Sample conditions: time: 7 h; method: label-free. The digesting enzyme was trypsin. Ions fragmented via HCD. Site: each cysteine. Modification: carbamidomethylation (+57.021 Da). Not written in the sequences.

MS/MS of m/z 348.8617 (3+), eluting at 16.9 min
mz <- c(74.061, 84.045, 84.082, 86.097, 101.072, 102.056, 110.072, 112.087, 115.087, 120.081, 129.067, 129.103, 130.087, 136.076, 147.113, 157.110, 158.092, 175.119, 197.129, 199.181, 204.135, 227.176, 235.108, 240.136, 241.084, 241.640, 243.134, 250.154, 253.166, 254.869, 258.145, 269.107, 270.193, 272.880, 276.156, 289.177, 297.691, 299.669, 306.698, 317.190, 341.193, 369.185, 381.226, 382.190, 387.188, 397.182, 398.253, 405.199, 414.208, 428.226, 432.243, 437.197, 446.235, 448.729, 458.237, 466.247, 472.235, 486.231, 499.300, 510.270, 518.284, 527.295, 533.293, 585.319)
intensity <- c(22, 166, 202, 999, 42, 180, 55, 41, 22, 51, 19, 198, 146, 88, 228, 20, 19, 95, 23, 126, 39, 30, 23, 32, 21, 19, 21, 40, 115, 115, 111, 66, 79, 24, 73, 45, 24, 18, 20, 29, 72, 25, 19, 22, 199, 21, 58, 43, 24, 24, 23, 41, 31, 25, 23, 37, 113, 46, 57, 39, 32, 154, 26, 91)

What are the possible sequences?
1. LRQELEEK (prob. 99%)

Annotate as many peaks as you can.
y(1)^2 (74.061), immonium E-H2O (84.045), immonium K-NH3 (84.082), immonium L/I (86.097), immonium Q (101.072), immonium E (102.056), immonium R-NH3 (112.087), y(1)-H2O (129.103), y(1)-NH3 (130.087), y(1) (147.113), internal EL (243.134), b(2)-NH3 (253.166), y(2)-H2O (258.145), b(2) (270.193), y(2) (276.156), b(3)-NH3 (381.226), y(3)-H2O (387.188), b(3) (398.253), y(3) (405.199), internal RQE (414.208), y(7)^2 (466.247), a(4) (499.300), b(4)-NH3 (510.270), y(4) (518.284), b(4) (527.295)

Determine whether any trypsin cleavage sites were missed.
missed=1; after R2.

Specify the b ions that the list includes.
b2, b3 and b4.

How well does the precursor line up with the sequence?
Using the theoretical m/z of 348.8610, one obtains an error of +2.1 ppm.